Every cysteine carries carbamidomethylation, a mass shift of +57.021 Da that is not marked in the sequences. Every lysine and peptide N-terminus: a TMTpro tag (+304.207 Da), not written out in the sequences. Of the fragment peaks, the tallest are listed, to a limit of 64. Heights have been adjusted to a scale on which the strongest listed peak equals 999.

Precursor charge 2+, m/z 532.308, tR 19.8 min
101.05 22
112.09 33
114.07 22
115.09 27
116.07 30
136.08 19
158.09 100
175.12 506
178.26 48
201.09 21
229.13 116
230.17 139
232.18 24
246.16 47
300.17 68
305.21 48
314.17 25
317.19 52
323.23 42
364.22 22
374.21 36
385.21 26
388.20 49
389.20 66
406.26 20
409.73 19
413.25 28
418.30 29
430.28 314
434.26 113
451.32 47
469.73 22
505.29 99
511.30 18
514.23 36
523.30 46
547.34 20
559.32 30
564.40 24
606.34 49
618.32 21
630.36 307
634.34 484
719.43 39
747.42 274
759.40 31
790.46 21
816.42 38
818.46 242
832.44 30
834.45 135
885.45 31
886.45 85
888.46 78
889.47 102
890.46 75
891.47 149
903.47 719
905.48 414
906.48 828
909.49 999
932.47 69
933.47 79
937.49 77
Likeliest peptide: EAELAAR
Confidence in the match: 99%
Mods: only the fixed ones | Chemical formula: C39[13C]7H79N11[15N]2O15 | Intensity explained: 39%
Matched peaks:
175.12,y1
246.16,y2
317.19,y3
430.28,y4
559.32,y5
630.36,y6
434.26,b1
505.29,b2
634.34,b3
747.42,b4
818.46,b5
158.09,y1-NH3
229.13,y2-NH3
300.17,y3-NH3
413.25,y4-NH3
406.26,a1
606.34,a3
719.43,a4
790.46,a5
523.30,prec-H2O²⁺
314.17,internal-AEL
385.21,internal-AELA
112.09,imm R-NH3
305.21,tag ion

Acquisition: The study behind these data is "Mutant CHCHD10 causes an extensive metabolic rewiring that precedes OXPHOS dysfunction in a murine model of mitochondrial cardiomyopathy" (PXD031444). Material from Mus musculus was analysed. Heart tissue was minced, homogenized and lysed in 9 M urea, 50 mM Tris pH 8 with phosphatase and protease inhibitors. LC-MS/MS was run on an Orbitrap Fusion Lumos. Sample conditions: material: heart. Digestion of the proteins employed trypsin. The fragmentation method was HCD, and the measurements were made on Orbitrap Fusion Lumos.